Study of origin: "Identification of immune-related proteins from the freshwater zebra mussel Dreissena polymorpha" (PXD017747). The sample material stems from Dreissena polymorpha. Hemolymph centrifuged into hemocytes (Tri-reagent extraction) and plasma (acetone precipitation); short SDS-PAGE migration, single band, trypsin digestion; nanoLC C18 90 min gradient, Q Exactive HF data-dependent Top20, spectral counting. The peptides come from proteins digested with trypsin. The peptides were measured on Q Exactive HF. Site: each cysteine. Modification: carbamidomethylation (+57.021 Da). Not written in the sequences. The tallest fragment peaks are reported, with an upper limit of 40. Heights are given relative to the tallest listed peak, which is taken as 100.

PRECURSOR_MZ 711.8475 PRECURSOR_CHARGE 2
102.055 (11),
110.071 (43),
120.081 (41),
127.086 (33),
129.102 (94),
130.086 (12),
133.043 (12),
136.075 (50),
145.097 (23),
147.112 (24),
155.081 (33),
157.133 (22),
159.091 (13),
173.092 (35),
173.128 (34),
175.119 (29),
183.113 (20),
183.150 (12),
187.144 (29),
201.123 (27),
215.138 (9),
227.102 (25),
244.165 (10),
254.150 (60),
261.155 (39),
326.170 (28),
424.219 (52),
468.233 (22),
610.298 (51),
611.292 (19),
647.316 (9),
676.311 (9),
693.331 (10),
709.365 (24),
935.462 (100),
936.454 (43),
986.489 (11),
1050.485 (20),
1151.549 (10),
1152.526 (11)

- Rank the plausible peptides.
  ATVTDPEVWYGGK
Estimated probability: 0.99

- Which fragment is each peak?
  {"102.055": "imm(E)", "129.102": "y1-H2O", "130.086": "y1-NH3", "136.075": "imm(Y)", "145.097": "a2", "147.112": "y1", "155.081": "b2-H2O", "159.091": "imm(W)", "173.092": "b2", "173.128": "internal TV-CO", "183.113": "internal TV-H2O", "201.123": "internal TV", "227.102": "internal PE", "244.165": "a3", "254.150": "b3-H2O", "261.155": "y3", "326.170": "internal PEV", "424.219": "y4", "468.233": "y8++", "610.298": "y5", "709.365": "y6", "935.462": "y8", "1050.485": "y9"}